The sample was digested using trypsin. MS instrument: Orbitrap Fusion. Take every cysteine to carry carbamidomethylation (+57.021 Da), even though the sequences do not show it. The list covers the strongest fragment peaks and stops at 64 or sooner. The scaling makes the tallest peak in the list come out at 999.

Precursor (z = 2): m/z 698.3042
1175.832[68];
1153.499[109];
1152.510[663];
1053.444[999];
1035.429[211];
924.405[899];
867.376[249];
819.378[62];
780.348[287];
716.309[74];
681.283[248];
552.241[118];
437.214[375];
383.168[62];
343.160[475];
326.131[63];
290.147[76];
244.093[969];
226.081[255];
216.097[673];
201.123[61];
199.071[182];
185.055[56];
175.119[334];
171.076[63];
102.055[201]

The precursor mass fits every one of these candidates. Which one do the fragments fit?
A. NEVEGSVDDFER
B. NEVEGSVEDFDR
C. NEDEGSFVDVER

NEVEGSVEDFDR, candidate B. b and y ions matched to peaks: 9 for A, 12 for B and 3 for C.

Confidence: near certain
Labelled peaks: 102.055 Imm-E | 175.119 y1 | 216.097 a2 | 226.081 b2-H2O | 244.093 b2 | 290.147 y2 | 326.131 b3-NH3 | 343.160 b3 | 437.214 y3 | 552.241 y4 | 681.283 y5 | 780.348 y6 | 867.376 y7 | 924.405 y8 | 1035.429 y9-H2O | 1053.444 y9 | 1152.510 y10